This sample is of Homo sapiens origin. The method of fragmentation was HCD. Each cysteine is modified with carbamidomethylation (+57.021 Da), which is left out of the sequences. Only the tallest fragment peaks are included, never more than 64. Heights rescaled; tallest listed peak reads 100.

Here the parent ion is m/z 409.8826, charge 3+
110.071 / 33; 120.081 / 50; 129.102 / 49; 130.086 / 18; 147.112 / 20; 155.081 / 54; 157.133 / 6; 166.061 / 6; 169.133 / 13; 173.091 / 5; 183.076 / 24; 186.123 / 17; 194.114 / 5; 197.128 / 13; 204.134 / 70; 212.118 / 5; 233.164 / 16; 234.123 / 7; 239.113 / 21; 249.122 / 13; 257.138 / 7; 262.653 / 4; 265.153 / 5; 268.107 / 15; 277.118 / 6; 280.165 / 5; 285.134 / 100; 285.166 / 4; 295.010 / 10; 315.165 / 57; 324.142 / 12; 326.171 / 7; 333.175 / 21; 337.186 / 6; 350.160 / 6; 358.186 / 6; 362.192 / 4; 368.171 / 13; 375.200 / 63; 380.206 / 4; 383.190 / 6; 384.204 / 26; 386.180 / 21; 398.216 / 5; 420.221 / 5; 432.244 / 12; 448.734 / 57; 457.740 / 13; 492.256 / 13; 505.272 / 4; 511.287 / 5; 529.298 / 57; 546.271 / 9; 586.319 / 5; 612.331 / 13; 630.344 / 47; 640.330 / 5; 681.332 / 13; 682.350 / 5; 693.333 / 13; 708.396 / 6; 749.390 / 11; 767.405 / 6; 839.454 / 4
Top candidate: EALFHTPVEGK
Conf.: very strong
Modified residues: none
Molecular formula: C56H86N14O17
Source protein: GrpE protein homolog 1, mitochondrial (GRPEL1, Q9HAV7)
Residues: 176-186
Taxon: Homo sapiens
Measured neutral mass: 1226.626 Da
Order taken from the database: E1-L3
Annotated peaks: 110.071 is immonium H; 120.081 is immonium F; 129.102 is y1-H2O; 130.086 is y1-NH3; 147.112 is y1; 169.133 is internal-PV-CO; 173.091 is a2; 183.076 is b2-H2O; 186.123 is y2-H2O; 197.128 is internal-PV; 204.134 is y2; 239.113 is internal-HT; 257.138 is internal-FH-CO; 265.153 is y5 2+; 285.134 is internal-FH; 315.165 is y3-H2O; 326.171 is internal-PVE; 333.175 is y3; 368.171 is internal-FHT-H2O; 375.200 is y7-H2O 2+; 383.190 is internal-PVEG; 384.204 is y7 2+; 386.180 is internal-FHT; 398.216 is internal-LFH; 432.244 is y4; 448.734 is y8-H2O 2+; 457.740 is y8 2+; 505.272 is y9-H2O 2+; 511.287 is y5-H2O; 529.298 is y5; 612.331 is y6-H2O; 630.344 is y6; 681.332 is b6-H2O; 749.390 is y7-H2O; 767.405 is y7